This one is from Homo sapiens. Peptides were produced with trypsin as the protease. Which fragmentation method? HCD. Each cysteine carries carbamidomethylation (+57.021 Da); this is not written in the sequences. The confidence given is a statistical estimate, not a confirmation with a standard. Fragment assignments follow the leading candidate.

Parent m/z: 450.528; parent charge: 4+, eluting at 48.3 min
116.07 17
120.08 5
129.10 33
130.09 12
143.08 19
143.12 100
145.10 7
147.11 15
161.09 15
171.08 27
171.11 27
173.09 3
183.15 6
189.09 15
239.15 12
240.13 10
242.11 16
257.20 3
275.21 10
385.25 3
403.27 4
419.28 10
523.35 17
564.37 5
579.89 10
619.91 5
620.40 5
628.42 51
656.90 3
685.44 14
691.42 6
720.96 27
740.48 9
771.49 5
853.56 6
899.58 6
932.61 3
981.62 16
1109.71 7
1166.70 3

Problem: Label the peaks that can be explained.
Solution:
147.11  y1
275.21  y2
403.27  y3
932.61  y7
523.35  y8(2+)
579.89  y9(2+)
628.42  y10(2+)
419.28  y10(3+)
685.44  y11(2+)
720.96  y12(2+)
171.11  b2
129.10  y1-H2O
130.09  y1-NH3
257.20  y2-H2O
619.91  y10-NH3(2+)
240.13  b3-H2O
143.12  a2
145.10  TA-CO internal
161.09  ST-CO internal
171.08  ST-H2O internal
173.09  TA internal
189.09  ST internal
740.48  PLLRIF internal
120.08  immonium F

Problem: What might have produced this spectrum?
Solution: AVSTANPLLRIFIQKK
P(correct): 99%

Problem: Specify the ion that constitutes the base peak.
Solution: m/z 143.12 is labelled a2, which refers to the first 2 residues (AV), charge 1+, minus CO.

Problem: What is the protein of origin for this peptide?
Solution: Partitioning defective 6 homolog beta (PARD6B, Q9BYG5), residues 81 to 96.

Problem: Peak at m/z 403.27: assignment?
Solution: m/z 403.27 = y3; the last 3 residues (QKK), charge 1+.